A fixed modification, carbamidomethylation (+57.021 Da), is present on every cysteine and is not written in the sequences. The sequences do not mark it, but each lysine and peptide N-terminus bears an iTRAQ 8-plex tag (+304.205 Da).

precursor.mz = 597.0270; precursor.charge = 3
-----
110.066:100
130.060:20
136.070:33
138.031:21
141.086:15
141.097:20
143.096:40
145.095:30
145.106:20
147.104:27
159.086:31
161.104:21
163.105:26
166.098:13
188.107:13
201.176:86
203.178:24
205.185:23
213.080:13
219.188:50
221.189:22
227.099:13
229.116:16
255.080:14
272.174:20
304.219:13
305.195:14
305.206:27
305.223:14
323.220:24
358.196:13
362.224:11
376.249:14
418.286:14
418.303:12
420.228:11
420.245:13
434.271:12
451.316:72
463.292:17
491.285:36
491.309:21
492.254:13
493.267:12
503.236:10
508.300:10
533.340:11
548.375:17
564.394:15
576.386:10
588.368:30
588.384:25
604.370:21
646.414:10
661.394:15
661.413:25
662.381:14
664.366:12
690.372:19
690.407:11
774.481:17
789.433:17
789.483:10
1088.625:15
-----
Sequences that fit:
1. WIGLAGEGLHK 99%
Modifications: only the fixed ones
Molecular formula: C69[13C]14H133N21[15N]2O20
Theoretical neutral mass: 1788.0508 Da
Residues whose order the peaks leave open: A5-G8
Assigned peaks: y1 = 451.316, a1 = 463.292, b1 = 491.285, y7²⁺ = 508.300, a2 = 576.386, y2 = 588.384, b2 = 604.370, b3 = 661.394, b4 = 774.481, b8 = 1088.625

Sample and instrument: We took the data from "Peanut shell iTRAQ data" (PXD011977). Species of origin: Arachis hypogaea. Conditions of this sample: run type: fraction series; material: shell; extract: high-pH reversed-phase peptide fraction; itraq channels: mixed treatment conditions. Peptides were generated by digestion with trypsin. Run on TripleTOF 5600.